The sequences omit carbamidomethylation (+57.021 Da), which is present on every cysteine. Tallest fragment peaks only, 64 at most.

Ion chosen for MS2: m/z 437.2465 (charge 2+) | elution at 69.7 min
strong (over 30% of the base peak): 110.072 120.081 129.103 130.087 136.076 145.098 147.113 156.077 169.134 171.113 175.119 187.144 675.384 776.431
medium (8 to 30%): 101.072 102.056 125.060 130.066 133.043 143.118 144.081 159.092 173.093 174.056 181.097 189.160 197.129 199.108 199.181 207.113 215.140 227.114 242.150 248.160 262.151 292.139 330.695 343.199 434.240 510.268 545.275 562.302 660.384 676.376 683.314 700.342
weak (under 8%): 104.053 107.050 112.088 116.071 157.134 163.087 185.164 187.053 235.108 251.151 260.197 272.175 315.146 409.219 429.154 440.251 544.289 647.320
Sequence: PTIQWTK
Probability correct: 0.99
Could also be: -
Chemical formula: C41H64N10O11
Cleavages seen: 6 of 6
Observed mass: 872.478 Da
Order taken from the database: none
Fragment matches: 776.431 y6+, 147.113 y1+, 129.103 y1-H2O+, 130.087 y1-NH3+, 171.113 a2+, 675.384 y5+, 434.240 y3+, 199.108 b2+, 562.302 y4+, 181.097 b2-H2O+, 101.072 Imm-Q, 545.275 y4-NH3+, 343.199 int. TIQ, 248.160 y2+, 159.092 Imm-W, 544.289 y4-H2O+, 440.251 b4+

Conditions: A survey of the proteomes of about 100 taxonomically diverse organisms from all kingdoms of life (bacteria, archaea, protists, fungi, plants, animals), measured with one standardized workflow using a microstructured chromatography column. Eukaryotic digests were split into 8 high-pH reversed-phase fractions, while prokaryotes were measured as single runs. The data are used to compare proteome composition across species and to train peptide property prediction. Sample details: organism: Gallus gallus; fraction: high-pH fraction 7. Protease used: trypsin. Mass spectrometer Q Exactive, fragmentation HCD.